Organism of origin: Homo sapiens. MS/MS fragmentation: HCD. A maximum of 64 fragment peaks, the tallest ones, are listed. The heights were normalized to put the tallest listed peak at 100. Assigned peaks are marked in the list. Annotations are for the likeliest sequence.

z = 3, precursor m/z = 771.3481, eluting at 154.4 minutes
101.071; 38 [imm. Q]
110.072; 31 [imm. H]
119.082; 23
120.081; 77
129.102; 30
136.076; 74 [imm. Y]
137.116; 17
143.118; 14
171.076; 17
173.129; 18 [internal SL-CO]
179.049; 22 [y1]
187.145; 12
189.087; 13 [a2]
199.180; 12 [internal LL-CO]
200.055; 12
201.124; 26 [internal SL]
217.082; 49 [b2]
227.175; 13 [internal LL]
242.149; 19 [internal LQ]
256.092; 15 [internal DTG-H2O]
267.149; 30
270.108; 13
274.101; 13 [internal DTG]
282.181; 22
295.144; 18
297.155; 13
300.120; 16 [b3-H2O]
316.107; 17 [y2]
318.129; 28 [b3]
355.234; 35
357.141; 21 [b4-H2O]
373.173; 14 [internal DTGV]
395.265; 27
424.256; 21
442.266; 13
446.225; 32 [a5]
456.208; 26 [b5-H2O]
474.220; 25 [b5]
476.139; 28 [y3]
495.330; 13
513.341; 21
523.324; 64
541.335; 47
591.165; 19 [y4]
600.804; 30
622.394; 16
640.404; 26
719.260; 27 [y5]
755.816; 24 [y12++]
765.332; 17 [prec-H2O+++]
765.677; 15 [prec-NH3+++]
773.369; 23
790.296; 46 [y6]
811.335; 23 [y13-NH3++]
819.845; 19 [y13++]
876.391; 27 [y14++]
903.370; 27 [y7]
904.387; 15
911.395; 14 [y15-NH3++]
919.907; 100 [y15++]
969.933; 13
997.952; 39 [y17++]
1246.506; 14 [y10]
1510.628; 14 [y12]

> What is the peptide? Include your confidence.
1. TDTGVSLQTYDDLLAKDC(+57.02)HC(+57.02): 0.99

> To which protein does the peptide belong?
Growth/differentiation factor 15 (GDF15, Q99988), residues 288 to 307.